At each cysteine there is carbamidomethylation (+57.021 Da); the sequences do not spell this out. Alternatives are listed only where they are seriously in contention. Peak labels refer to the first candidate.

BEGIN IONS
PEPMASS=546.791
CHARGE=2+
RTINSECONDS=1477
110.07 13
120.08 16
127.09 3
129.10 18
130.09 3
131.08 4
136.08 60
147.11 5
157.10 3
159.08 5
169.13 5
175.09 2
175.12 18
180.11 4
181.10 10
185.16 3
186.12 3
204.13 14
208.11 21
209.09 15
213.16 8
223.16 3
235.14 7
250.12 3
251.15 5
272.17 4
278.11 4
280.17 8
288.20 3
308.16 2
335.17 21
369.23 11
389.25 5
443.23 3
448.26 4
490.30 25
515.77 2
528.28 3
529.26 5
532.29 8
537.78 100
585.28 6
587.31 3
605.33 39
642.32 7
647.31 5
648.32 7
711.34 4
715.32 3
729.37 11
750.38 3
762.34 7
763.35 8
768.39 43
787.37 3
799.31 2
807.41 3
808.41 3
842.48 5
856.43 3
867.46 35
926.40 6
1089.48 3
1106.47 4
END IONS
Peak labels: 175.12 -> y1, 288.20 -> y2, 389.25 -> y3, 490.30 -> y4, 605.33 -> y5, 768.39 -> y6, 867.46 -> y7, 587.31 -> y5-H2O, 750.38 -> y6-H2O, 208.11 -> b2-H2O, 209.09 -> b2-NH3, 308.16 -> b3-NH3, 787.37 -> b7-H2O, 537.78 -> prec-H2O^2+, 136.08 -> immonium Y
Peptide candidates: {"QPVYDTTIR": 0.99}
PTMs: none; Formula: C48H77N13O16; Calculated mass: 1091.5611 Da; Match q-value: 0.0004; Protein: Microtubule-actin cross-linking factor 1, isoforms 6/7 (Macf1, Q69ZZ9); Residues: 2522-2530; Taxon: Mus musculus; Measured neutral mass: 1091.567 Da

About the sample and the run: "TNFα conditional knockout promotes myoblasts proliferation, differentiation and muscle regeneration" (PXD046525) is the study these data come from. The sample analysed here came from Mus musculus. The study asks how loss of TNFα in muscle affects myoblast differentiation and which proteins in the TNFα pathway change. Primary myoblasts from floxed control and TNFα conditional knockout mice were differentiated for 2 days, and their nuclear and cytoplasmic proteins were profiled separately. The sample: material: primary myoblasts; genotype: floxed control (Tnf flox); time: 2 days differentiation; extract: nuclear protein fraction. Proteolysis: trypsin. Mass spectrometer Orbitrap Exploris 480, fragmentation HCD.